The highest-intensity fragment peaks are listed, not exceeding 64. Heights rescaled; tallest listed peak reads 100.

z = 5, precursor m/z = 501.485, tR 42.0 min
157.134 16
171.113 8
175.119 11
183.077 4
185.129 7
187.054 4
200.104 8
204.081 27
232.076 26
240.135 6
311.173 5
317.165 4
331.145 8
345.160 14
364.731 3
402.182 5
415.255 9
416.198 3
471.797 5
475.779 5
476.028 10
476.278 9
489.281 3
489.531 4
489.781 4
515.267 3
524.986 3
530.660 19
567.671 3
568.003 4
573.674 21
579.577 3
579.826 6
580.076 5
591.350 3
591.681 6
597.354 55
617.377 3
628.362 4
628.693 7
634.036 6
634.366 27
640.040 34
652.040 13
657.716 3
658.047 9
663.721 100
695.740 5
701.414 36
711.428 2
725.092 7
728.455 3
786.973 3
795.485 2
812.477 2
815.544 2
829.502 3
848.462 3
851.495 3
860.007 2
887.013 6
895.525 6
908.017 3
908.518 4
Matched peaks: 175.12 -> y1; 728.46 -> y7; 364.73 -> y7²⁺; 829.50 -> y8; 415.26 -> y8²⁺; 471.80 -> y9²⁺; 617.38 -> y11²⁺; 795.49 -> y14²⁺; 530.66 -> y14³⁺; 860.01 -> y15²⁺; 573.67 -> y15³⁺; 895.53 -> y16²⁺; 597.35 -> y16³⁺; 640.04 -> y17³⁺; 663.72 -> y18³⁺; 701.41 -> y19³⁺; 725.09 -> y20³⁺; 171.11 -> b2; 331.15 -> b3; 402.18 -> b4; 515.27 -> b5; 711.43 -> y7-NH3; 812.48 -> y8-NH3; 786.97 -> y14-NH3²⁺; 851.50 -> y15-NH3²⁺; 887.01 -> y16-NH3²⁺; 157.13 -> internal-AI-CO; 185.13 -> internal-AI; 200.10 -> internal-AQ; 204.08 -> internal-C[+57.0215]A-CO; 232.08 -> internal-C[+57.0215]A; 345.16 -> internal-LC[+57.0215]A; 416.20 -> internal-C[+57.0215]AIA
First choice: GLC[+57.0215]AIAQAESLRYKLTGGLAVRR
Confidence: 0.99
Alternatives: n/a
Modified residues: carbamidomethylation on C3
Molecular formula: C108H187N35O31S
Calculated monoisotopic mass: 2502.3853 Da
Explained intensity: 72%
Backbone bonds with an ion: 13 of 22
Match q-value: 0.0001
Observed mass: 2502.389 Da

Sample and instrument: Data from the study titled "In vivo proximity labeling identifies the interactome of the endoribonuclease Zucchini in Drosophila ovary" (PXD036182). Taxon: Drosophila melanogaster. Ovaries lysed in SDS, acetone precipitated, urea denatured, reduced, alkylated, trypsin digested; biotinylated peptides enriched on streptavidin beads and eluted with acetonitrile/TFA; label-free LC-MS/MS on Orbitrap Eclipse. Sample conditions: material: ovary; genotype: transgenic Zucchini-TurboID; treatment: bait: Zucchini-TurboID; extract: streptavidin-enriched biotinylated peptides. Proteins were cut into peptides with trypsin. Instrument used: Orbitrap Eclipse. Fragmentation used: HCD.